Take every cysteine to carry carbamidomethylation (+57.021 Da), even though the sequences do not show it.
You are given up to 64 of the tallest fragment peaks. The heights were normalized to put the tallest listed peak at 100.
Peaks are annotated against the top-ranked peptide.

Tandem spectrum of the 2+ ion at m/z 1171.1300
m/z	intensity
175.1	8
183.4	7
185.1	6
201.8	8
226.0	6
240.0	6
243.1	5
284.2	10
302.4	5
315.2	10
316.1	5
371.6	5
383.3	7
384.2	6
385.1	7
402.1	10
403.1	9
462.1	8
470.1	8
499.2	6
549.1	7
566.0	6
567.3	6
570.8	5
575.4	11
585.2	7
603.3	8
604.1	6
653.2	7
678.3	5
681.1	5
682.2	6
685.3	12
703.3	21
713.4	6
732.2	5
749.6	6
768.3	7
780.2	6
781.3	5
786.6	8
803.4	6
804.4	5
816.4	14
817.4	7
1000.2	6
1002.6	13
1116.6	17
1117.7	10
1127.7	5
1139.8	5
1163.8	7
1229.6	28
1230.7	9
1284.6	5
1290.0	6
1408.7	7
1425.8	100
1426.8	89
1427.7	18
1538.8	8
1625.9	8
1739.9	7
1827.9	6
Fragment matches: y1 +R (175.1), y4 +SAE (462.1), y5 +L (575.4), y6 +Q (703.3), y7 +L (816.4), y8 +W (1002.6), y9 +N (1116.6), y10 +L (1229.6), y12 +PV (1425.8), y12^2+ (713.4), y13 +L (1538.8), y14 +S (1625.9), y15 +N (1739.9), b8 (803.4), y6-18 (685.3), y12-17 (1408.7), b3-18 (284.2), b4-18 (383.3), b6-17 (585.2), y7 isotope (817.4), y9 isotope (1117.7), y10 isotope (1230.7), y12 isotope (1426.8)
Proposed peptide: ISTVNSNSLPVLNWLQLSAER
Assignment confidence: high, 99%
Modifications: none
Calculated mass: 2340.2438 Da
Precursor error: +0.7 ppm
Share of listed intensity explained: 60%
Bonds covered: 12 of 20
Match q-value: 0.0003
Organism: Solanum lycopersicum
Observed mass: 2340.245 Da

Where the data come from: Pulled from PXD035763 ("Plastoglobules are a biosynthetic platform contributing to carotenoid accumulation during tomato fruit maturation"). Derived from Solanum lycopersicum. Conditions of this sample: strain: Micro-Tom; material: fruit plastoglobules. Digestion: trypsin. The experiment used Orbitrap Exploris 480 as its mass spectrometer. MS2 resolution: low (0.5 m/z tolerance).